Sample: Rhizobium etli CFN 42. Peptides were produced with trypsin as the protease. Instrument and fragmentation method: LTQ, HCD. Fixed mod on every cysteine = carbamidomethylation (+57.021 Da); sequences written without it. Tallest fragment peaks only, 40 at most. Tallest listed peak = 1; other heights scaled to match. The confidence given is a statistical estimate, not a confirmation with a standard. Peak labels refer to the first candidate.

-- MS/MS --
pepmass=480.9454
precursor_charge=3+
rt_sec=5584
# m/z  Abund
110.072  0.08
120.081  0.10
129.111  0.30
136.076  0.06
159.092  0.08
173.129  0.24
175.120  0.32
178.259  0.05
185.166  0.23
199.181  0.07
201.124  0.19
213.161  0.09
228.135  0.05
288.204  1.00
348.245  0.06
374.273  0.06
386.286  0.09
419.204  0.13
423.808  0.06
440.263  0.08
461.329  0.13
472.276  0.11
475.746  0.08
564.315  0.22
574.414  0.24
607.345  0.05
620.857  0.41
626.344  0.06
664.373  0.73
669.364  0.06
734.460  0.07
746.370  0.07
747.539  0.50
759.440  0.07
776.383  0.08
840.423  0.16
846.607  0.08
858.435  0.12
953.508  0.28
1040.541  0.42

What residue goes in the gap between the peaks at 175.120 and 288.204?
It works out to 113.084, which fits leucine or isoleucine (L/I) (residue mass 113.084).

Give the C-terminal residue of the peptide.
Arginine (R)

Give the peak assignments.
a(2) (173.129) | y(1) (175.120) | b(2) (201.124) | y(2) (288.204) | y(10)^2+ (564.315) | y(11)^2+ (620.857) | y(12)^2+ (664.373) | y(8)-H2O (840.423) | y(8) (858.435)

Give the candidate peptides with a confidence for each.
LSILRPESAADIR (prob. 0.99)